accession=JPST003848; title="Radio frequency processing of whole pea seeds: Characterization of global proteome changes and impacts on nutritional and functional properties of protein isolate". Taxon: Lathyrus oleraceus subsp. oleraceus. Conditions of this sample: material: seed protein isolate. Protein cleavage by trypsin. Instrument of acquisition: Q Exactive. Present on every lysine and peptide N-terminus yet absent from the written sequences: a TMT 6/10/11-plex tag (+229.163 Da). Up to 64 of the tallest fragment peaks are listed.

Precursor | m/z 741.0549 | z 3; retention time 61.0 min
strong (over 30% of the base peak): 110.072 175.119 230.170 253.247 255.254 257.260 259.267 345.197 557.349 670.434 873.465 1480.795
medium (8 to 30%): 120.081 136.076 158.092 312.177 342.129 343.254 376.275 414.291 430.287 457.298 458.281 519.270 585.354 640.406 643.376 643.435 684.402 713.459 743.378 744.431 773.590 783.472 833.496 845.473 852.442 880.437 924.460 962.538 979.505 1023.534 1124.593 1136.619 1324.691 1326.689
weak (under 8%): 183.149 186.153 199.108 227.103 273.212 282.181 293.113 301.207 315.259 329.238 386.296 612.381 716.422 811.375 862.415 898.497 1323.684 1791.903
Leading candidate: LWNTEHSPEDVPLALDR
Estimated probability: 0.98
Alternative assignments: nothing close
Calculated mass: 2220.1378 Da; Error: +2.3 ppm; Intensity explained: 31%; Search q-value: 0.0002; Taxon: Pisum sativum; Precursor neutral mass: 2220.143 Da
Annotated peaks:
| m/z | ion |
|---|---|
| 110.072 | immonium H |
| 158.092 | y1-NH3 |
| 175.119 | y1 |
| 230.170 | cleaved tag |
| 282.181 | internal PLA |
| 315.259 | a1 |
| 342.129 | internal PED |
| 343.254 | b1 |
| 643.376 | b3 |
| 684.402 | y6 |
| 744.431 | b4 |
| 783.472 | y7 |
| 845.473 | a5 |
| 873.465 | b5 |
| 898.497 | y8 |
| 1124.593 | y10 |
Probable co-eluting peptide: DLVIYEMNVR (2+), giving b2 458.281, y4 519.270, b3 557.349, b4 670.434, y6 811.375, b5 833.496, y7 924.460, b6 962.538, y8 1023.534, y9 1136.619